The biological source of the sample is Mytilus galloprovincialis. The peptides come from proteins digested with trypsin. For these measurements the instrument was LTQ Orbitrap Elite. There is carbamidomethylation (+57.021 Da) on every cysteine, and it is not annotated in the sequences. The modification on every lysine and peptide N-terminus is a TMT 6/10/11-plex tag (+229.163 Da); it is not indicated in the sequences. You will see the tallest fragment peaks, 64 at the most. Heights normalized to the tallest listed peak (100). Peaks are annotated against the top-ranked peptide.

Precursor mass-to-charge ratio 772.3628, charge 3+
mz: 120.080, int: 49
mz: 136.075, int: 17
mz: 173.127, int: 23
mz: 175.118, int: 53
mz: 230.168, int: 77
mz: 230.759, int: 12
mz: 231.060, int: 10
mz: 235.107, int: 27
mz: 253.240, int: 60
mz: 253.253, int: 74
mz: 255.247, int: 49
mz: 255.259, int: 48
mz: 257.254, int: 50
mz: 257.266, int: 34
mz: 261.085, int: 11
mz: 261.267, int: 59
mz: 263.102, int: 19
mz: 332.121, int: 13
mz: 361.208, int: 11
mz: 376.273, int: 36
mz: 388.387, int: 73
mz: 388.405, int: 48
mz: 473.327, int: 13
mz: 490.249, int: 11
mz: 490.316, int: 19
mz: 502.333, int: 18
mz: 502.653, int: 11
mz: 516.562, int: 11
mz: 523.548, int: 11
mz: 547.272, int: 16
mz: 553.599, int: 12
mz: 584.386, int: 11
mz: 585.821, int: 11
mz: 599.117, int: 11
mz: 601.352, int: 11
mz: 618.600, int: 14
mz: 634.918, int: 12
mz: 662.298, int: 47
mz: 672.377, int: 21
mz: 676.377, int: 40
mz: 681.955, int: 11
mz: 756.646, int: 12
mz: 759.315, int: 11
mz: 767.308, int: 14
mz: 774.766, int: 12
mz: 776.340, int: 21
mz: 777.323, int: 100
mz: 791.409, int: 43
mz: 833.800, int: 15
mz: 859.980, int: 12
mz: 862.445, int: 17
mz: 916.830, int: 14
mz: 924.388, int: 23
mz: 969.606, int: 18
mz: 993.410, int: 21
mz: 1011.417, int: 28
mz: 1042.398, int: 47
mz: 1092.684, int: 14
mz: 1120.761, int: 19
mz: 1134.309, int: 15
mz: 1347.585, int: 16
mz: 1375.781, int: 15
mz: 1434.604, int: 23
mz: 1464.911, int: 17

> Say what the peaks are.
777.323 is b5+, 230.168 is intact tag, 120.080 is imm. F, 662.298 is b4+, 791.409 is y5+, 676.377 is y4+, 376.273 is y1+, 1011.417 is b7+, 924.388 is b6+, 993.410 is b7-H2O+, 490.316 is y2+, 862.445 is y6+, 547.272 is b3+, 759.315 is b5-H2O+, 361.208 is b1+, 490.249 is b2+, 601.352 is y3-H2O+

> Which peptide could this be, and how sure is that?
* MEGDN(deam)FSLSGNAAN(deam)GENK	0.98

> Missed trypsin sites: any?
None.